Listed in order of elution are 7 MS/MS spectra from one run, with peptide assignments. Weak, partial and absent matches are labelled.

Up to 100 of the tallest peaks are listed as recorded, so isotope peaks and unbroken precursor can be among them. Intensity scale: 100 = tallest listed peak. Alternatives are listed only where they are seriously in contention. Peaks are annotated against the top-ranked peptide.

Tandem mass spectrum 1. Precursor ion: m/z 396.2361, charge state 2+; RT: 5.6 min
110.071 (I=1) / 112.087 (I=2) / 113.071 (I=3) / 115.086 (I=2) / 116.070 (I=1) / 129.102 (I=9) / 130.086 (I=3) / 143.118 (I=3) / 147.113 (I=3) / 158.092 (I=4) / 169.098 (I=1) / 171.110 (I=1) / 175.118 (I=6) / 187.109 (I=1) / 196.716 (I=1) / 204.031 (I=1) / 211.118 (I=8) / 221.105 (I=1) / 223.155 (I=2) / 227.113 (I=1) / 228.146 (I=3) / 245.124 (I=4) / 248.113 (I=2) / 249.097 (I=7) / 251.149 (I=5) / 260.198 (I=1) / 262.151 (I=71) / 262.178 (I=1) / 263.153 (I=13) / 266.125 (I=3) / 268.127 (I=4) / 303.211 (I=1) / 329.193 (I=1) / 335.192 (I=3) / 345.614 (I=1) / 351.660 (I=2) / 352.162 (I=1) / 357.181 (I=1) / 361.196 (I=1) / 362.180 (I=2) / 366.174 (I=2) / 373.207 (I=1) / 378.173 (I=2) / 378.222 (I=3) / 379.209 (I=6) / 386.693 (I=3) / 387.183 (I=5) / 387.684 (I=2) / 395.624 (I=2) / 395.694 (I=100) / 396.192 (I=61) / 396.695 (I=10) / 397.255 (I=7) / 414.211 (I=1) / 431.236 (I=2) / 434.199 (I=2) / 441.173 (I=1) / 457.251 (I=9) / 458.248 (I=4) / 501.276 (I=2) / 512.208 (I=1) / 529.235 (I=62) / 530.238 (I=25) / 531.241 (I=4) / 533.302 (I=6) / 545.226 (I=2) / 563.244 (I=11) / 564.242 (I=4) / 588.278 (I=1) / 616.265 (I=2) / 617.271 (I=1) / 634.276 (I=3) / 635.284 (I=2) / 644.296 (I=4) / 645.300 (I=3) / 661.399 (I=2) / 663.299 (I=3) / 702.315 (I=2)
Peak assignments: none
Best match: no confident match

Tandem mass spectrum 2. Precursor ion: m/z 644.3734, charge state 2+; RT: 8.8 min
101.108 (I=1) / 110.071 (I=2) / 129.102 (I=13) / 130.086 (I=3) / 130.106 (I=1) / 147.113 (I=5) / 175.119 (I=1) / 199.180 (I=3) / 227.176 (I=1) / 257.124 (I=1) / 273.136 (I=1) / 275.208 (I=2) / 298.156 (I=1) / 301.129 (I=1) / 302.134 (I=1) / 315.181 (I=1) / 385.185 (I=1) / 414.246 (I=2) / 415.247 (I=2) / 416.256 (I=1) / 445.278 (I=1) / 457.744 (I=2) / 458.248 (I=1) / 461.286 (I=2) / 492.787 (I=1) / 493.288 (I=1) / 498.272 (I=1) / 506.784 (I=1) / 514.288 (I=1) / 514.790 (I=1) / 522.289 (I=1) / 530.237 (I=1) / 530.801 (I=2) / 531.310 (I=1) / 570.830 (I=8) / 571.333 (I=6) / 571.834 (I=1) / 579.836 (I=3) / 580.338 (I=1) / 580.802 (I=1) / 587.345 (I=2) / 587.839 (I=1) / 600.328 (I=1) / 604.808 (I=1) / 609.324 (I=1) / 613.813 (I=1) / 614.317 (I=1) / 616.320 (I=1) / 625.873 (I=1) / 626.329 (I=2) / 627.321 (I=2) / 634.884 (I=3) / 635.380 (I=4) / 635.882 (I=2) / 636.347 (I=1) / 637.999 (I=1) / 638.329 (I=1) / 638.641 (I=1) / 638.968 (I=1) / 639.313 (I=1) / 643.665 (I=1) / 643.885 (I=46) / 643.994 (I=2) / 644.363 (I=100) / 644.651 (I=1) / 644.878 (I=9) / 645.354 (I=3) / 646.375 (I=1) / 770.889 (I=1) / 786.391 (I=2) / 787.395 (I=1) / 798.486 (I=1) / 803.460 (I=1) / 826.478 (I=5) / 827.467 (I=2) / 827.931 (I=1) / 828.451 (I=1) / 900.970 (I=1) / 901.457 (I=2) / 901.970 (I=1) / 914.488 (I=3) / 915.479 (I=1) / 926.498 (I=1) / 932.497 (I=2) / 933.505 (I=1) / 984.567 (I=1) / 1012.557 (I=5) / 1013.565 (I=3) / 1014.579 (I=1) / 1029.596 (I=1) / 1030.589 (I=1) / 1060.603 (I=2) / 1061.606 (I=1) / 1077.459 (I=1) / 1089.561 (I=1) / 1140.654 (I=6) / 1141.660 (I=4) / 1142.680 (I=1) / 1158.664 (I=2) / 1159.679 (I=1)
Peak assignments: none
Best match: no peptide assigned

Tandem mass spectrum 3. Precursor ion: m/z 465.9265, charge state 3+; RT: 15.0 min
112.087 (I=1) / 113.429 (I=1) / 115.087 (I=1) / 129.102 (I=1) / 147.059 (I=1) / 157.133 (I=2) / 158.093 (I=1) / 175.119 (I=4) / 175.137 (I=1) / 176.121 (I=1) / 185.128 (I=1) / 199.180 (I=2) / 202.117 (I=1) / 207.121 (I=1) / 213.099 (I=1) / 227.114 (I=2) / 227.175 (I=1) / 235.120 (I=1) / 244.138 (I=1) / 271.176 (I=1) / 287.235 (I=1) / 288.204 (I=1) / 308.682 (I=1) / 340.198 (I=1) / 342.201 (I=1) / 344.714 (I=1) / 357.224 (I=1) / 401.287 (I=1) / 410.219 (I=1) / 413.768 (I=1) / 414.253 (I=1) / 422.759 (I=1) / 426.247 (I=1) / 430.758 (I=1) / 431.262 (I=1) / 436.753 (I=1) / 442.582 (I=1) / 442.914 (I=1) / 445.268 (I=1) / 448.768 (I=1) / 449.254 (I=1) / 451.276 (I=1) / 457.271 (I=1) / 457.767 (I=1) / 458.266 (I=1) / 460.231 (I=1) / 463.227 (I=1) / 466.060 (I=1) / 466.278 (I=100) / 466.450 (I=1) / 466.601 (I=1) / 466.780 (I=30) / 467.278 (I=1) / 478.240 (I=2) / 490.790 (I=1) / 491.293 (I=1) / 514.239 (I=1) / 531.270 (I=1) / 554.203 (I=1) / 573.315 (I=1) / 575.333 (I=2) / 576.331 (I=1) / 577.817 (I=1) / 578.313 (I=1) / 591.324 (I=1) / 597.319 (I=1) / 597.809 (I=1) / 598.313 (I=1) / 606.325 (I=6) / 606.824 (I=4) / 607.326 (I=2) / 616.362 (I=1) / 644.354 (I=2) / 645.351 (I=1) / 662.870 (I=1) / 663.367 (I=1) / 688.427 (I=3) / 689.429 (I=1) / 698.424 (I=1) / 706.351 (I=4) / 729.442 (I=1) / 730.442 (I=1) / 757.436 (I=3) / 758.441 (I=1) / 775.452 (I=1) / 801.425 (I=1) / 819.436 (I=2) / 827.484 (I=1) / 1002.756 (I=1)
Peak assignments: none
Best match: unassigned

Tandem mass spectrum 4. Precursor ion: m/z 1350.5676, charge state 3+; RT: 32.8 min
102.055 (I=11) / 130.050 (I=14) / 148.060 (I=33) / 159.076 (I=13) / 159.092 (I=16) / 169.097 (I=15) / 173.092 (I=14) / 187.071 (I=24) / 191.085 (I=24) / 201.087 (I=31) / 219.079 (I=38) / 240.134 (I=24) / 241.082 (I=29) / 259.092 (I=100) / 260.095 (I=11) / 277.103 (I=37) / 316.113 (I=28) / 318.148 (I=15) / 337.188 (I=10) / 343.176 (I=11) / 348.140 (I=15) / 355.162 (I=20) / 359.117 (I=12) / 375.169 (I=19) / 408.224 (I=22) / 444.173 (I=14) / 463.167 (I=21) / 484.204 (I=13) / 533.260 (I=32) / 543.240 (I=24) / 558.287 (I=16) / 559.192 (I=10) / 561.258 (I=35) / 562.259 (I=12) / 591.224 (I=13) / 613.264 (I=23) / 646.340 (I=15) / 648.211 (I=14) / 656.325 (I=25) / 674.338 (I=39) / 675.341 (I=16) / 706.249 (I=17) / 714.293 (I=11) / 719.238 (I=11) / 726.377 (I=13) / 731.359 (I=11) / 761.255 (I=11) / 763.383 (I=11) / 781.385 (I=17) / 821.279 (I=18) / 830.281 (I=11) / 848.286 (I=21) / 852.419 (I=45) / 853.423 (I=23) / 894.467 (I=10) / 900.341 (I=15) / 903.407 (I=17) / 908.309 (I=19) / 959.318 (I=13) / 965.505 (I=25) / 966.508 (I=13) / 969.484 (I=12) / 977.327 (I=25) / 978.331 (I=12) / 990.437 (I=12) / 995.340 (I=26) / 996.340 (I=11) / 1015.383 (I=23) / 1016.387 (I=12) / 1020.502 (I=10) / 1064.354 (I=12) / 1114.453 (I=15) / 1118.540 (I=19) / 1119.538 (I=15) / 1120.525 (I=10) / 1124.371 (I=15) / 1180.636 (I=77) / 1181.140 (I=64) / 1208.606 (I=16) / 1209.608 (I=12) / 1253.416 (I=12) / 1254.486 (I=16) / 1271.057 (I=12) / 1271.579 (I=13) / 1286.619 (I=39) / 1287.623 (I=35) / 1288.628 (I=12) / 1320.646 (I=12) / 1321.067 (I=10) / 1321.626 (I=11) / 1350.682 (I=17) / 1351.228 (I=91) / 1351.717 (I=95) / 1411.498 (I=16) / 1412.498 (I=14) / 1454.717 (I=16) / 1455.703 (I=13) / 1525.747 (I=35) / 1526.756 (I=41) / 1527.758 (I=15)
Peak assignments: none
Best match: unassigned

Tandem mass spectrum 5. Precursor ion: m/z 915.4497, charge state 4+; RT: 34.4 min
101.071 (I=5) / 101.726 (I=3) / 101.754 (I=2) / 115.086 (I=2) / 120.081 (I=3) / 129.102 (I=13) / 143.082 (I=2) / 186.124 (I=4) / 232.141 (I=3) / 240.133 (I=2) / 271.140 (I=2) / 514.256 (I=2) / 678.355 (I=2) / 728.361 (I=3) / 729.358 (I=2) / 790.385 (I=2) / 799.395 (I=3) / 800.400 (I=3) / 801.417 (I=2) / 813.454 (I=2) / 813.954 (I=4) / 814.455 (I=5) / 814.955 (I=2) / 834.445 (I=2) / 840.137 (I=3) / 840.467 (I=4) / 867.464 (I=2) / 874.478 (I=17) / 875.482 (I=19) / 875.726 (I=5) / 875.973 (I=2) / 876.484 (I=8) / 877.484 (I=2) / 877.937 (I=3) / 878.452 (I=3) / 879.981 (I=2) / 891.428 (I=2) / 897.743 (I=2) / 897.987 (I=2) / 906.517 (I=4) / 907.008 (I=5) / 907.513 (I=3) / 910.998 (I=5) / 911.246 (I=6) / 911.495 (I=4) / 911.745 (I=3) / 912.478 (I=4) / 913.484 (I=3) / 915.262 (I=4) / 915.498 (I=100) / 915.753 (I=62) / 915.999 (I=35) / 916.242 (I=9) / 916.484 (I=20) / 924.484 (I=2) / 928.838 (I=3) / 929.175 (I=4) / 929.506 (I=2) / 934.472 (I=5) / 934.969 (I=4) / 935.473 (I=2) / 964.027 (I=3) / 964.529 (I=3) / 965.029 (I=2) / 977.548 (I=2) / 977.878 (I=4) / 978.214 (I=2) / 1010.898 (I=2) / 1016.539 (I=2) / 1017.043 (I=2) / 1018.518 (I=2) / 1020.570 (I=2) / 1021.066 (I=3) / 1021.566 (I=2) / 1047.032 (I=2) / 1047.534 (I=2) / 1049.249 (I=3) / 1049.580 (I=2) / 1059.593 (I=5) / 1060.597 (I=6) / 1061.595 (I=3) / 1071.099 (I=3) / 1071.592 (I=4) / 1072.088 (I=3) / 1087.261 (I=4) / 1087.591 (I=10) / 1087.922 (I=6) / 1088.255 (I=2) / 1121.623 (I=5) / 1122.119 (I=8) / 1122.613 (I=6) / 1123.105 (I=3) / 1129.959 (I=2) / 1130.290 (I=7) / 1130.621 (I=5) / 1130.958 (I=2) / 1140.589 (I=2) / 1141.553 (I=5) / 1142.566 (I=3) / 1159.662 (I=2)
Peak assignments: y6 (790.39) | y7 +T (891.43) | b16++ (877.94) | b17++ +L (934.47) | b19++ +PA (1018.52) | b20++ +G (1047.03) | b6-NH3 (728.36) | b6-NH3 M+1 (729.36) | b17++ M+1 (934.97) | b17++ M+2 (935.47) | b20++ M+1 (1047.53)
Best match: CKNDKRPEILGAEDANLPAGPNTISYTSWLDNR (confidence 0.90)
Probably co-isolated: AAQKDDVAIIDFKTTLDGKPVAEAVGKPVGFLEGR [z=4] - b2 (143.08) | y2 (232.14) | b3 (271.14) | y6 (678.36) | b8 (799.40) | y8 (874.48) | b9 (912.48) | y10 (1059.59) | b11 (1140.59)

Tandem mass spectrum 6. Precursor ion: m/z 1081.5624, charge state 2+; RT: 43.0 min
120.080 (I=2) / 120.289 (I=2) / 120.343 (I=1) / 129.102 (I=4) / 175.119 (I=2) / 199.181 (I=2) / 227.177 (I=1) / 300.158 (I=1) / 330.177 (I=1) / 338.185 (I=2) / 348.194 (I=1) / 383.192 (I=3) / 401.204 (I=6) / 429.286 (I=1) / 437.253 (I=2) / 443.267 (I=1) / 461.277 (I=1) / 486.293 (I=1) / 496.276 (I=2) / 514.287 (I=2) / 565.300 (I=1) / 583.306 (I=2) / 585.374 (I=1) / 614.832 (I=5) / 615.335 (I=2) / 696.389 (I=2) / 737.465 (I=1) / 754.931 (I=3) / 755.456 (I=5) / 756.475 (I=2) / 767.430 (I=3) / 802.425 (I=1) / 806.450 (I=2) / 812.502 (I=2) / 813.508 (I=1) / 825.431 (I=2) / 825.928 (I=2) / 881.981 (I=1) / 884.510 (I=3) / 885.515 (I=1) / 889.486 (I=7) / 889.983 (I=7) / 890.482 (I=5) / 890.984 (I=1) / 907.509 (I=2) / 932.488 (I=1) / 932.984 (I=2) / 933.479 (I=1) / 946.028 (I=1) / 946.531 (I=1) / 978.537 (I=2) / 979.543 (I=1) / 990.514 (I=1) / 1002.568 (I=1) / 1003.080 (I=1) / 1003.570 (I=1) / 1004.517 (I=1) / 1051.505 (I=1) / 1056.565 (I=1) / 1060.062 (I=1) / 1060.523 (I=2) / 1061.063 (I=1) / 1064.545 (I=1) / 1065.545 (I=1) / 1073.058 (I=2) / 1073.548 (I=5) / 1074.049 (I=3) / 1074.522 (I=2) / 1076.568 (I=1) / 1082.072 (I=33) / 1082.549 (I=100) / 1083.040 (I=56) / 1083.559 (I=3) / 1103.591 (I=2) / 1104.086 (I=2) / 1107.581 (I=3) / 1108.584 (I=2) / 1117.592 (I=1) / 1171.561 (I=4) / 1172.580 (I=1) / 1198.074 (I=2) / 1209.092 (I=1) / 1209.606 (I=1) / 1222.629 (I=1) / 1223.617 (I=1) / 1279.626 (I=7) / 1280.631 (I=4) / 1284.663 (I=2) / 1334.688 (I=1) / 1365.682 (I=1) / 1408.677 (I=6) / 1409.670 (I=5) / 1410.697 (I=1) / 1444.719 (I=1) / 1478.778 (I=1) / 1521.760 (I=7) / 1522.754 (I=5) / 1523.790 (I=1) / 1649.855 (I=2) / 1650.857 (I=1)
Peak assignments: none
Best match: no reliable match
A peptide near this m/z would explain some peaks: AIDTLKLEGDEATGAQIVYR [z=2] - y1 (175.12) | b3 (300.16) | y2 (338.19) | b4 (401.20) | y3 (437.25) | b5 (514.29) | y7 (806.45) | b8 (884.51) | y9 (978.54) | y10 (1107.58) | y12 (1279.63) | y13 (1408.68) | y14 (1521.76) | y15 (1649.86)

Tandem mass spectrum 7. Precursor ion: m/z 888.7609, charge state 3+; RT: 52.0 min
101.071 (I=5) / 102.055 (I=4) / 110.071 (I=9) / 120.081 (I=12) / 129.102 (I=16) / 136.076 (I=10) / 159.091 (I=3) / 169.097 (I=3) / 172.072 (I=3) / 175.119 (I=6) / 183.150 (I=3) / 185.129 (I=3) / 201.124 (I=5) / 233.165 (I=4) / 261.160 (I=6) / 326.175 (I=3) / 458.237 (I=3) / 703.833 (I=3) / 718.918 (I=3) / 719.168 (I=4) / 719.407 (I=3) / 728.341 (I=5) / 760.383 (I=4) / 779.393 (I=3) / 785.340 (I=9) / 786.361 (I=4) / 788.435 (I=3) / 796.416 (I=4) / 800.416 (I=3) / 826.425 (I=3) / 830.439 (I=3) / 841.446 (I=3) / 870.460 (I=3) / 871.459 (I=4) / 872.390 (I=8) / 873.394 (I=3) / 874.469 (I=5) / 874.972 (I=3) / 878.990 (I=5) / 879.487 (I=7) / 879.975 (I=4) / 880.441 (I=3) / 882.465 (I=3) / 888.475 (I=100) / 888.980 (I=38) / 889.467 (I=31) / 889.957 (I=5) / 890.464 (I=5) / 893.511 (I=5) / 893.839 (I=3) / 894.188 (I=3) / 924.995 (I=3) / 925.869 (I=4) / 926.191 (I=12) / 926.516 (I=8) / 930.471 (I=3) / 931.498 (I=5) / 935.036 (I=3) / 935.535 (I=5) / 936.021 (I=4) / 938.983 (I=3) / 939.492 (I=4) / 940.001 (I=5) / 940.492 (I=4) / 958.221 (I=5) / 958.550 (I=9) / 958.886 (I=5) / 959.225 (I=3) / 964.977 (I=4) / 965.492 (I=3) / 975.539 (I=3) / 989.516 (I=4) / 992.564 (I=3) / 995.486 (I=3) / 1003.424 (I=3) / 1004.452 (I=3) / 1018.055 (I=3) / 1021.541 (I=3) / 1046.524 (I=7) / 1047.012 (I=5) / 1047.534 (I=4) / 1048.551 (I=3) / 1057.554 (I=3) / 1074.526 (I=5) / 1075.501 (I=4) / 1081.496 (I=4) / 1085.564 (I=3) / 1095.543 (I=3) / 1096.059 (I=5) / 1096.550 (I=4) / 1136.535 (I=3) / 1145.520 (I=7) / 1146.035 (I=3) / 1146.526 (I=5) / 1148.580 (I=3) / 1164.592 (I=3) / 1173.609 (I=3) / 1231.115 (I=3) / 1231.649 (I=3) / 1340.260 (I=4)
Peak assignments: none
Best match: unknown

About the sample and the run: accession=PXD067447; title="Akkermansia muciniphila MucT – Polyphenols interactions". Organism of origin: Akkermansia muciniphila ATCC BAA-835. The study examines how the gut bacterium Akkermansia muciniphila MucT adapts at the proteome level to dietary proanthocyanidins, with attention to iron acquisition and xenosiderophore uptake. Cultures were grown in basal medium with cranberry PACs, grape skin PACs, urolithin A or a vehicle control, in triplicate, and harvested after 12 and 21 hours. Recorded for this sample: strain: MucT (ATCC BAA-835); material: cells; medium: basal medium; treatment: vehicle control; time: 21 h. Digestion: trypsin. Instrument = Orbitrap Exploris 480; fragmentation = HCD.